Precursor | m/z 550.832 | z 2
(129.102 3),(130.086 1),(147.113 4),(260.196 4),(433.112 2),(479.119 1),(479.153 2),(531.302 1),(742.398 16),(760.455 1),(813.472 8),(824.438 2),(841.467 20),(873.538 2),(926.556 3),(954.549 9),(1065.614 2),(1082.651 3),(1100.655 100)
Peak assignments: 129.10 -> y1-H2O, 130.09 -> y1-NH3, 147.11 -> y1, 260.20 -> y2, 531.30 -> b5, 742.40 -> b7, 813.47 -> a8, 824.44 -> b8-NH3, 841.47 -> b8, 926.56 -> a9, 954.55 -> b9, 1100.66 -> p
Best hit: GLRGFPNVLK 90%
PTMs: none
Chemical formula: C51H85N15O12
Calculated mass: 1099.6502 Da
Matched intensity: 93%
Backbone bonds with an ion: 4 of 9
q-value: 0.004
Protein: Mpv17-like protein 2 (MPV17L2, Q567V2)
Protein's organism: Homo sapiens
Observed mass: 1099.649 Da

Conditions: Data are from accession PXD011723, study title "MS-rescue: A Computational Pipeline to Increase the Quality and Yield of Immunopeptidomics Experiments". Source species: Homo sapiens. Recorded for this sample: strain: Jurkat; material: cells; health: T-cell acute lymphoblastic leukemia; treatment: lysis with sodium deoxycholate; dose: 0.25% (w/v); extract: HLA class I immunoprecipitation (W6/32); fraction: pooled even fractions. The experiment did not involve protease digestion of the sample. Source instrument: Orbitrap Fusion Lumos.